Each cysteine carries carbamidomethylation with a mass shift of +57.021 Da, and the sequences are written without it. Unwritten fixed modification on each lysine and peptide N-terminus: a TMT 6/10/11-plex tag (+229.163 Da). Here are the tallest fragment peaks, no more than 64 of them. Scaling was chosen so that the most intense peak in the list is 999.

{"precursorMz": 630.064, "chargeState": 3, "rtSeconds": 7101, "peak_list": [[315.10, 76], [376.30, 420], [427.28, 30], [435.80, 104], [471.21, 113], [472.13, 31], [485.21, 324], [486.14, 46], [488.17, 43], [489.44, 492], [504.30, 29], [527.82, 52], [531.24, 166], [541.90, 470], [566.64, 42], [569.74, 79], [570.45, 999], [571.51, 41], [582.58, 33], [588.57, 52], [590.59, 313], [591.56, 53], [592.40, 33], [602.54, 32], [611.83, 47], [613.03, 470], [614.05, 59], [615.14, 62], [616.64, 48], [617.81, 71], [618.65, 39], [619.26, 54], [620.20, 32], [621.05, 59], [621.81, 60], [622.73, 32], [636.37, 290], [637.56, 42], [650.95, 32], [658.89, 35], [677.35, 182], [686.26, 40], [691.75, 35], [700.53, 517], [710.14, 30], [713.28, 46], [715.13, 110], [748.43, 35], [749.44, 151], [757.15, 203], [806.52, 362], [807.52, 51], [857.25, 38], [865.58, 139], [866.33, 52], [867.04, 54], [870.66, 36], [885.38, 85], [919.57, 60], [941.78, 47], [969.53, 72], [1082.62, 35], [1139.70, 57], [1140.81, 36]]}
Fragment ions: 376.30 = y1 | 489.44 = y2 | 636.37 = y3 | 749.44 = y4 | 806.52 = y5 | 919.57 = y6 | 315.10 = b3^2+ | 686.26 = b4 | 435.80 = b6^2+ | 969.53 = b7 | 485.21 = b7^2+ | 1082.62 = b8 | 541.90 = b8^2+ | 1139.70 = b9 | 570.45 = b9^2+ | 700.53 = b11^2+ | 757.15 = b12^2+ or y12-18^2+ | 637.56 = y3 13C | 807.52 = y5 13C | 1140.81 = b9 13C
First choice: QRDGIAVIGIFLK 0.99
Modified residues: only the fixed ones | Monoisotopic mass: 1887.1711 Da | Matched intensity: 60% | Backbone bonds with an ion: 9 of 12

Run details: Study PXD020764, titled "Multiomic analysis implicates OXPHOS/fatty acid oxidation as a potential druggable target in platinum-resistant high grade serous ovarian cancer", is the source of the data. The sample material stems from Homo sapiens. The sample: material: cells; health: high grade serous ovarian cancer; extract: acetyl-lysine peptide enrichment (acetylome); multiplexed conditions: cell line pairs (platinum-sensitive and resistant), carboplatin 8 h, 24 h or vehicle, plus bridge channel. The proteins were cleaved with trypsin. Setup: Orbitrap Fusion, CID. Fragment m/z values are accurate only to about 0.5.